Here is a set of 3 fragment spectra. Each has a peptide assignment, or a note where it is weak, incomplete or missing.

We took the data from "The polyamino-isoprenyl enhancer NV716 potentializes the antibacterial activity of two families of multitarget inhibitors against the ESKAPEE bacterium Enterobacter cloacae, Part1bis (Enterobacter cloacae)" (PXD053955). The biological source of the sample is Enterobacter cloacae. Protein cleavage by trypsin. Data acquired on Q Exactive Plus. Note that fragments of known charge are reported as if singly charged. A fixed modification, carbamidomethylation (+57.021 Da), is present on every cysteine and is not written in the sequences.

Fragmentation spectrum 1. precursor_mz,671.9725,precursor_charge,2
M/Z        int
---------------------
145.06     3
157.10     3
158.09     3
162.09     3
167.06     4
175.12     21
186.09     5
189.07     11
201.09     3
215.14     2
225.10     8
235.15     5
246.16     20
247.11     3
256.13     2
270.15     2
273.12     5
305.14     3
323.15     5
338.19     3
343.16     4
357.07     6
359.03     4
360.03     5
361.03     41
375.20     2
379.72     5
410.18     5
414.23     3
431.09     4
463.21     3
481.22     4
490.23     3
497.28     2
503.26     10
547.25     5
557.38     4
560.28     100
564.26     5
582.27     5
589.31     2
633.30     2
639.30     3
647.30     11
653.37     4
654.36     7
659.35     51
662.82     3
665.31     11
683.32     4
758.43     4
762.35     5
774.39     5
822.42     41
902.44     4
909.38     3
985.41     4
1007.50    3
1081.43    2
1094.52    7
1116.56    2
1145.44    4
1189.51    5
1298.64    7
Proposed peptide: unidentified

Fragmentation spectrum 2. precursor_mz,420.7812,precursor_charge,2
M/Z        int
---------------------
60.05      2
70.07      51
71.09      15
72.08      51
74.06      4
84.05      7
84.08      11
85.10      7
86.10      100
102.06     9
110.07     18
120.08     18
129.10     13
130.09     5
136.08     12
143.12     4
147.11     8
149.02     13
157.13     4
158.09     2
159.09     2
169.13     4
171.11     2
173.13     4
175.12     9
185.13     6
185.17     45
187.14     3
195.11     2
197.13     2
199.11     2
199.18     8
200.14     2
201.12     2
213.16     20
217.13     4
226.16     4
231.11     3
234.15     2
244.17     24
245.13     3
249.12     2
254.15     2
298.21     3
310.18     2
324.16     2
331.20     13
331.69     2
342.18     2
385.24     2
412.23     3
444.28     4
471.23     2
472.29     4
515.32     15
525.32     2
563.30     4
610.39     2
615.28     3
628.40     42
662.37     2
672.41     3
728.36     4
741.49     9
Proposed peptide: VLLALSPK
Conf.: 99%
Could also be: none
Assigned peaks: 86.10: immonium L/I, 70.07: immonium P, 72.08: immonium V, 185.17: a_2, 628.40: y_6, 244.17: y_2, 213.16: b_2, 515.32: y_5, 331.20: y_3, 129.10: y_1-H2O, 84.08: immonium K-NH3, 741.49: y_7, 147.11: y_1, 185.13: int LA, 130.09: y_1-NH3, 157.13: int LA-CO, 226.16: y_2-H2O, 444.28: y_4, 173.13: int LS-CO, 298.21: int LLA, 385.24: int LALS, 610.39: y_6-H2O, 60.05: immonium S, 201.12: int LS

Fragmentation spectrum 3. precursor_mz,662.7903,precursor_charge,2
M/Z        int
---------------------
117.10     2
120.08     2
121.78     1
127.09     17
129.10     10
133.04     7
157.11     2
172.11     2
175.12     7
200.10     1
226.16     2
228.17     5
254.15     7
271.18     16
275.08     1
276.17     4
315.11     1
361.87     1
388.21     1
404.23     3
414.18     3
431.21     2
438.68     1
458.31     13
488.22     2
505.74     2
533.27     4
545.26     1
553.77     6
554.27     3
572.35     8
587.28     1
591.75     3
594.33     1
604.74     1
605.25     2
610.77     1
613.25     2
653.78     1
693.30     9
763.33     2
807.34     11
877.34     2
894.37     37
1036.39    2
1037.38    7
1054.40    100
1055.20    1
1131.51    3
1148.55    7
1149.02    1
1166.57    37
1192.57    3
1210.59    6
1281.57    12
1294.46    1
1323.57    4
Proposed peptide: no peptide assigned